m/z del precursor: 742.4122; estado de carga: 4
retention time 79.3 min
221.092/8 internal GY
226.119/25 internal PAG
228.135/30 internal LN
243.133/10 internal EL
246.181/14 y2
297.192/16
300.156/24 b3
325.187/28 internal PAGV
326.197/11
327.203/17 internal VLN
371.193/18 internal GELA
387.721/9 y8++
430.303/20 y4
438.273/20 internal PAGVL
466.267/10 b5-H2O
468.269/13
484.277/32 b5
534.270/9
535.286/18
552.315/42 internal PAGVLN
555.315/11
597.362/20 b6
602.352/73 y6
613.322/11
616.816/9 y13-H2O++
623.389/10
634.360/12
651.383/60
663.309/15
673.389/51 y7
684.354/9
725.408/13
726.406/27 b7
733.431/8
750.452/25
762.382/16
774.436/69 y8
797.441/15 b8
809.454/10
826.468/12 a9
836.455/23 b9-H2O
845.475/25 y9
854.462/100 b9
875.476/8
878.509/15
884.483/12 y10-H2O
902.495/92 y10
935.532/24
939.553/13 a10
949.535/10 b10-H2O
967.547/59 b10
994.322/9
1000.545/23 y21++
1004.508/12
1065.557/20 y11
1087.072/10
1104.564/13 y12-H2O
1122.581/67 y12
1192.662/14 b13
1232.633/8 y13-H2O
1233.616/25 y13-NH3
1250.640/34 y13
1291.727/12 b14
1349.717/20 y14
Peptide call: LGELALEAGIPAGVLNVVQGYGATAGDALVK (almost certain, 99%)
Modifications: none
Protein match: 5-carboxymethyl-2-hydroxymuconate semialdehyde dehydrogenase (hpaE, A0A6L9JJ76)
Protein positions: 183-213
Species: Photorhabdus laumondii
Observed mass: 2965.620 Da
Further peaks fit a co-eluting peptide: C(+57.02)DMVDDEELLELVEMEVR (3+), giving y4 at 534.270; y5 at 663.309; y6 at 762.382; y7 at 875.476; b8 at 994.322; y8 at 1004.508

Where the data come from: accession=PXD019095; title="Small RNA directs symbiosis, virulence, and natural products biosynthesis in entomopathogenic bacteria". Sample organism: Photorhabdus laumondii. The enzyme used for digestion was trypsin. Recorded on Q Exactive.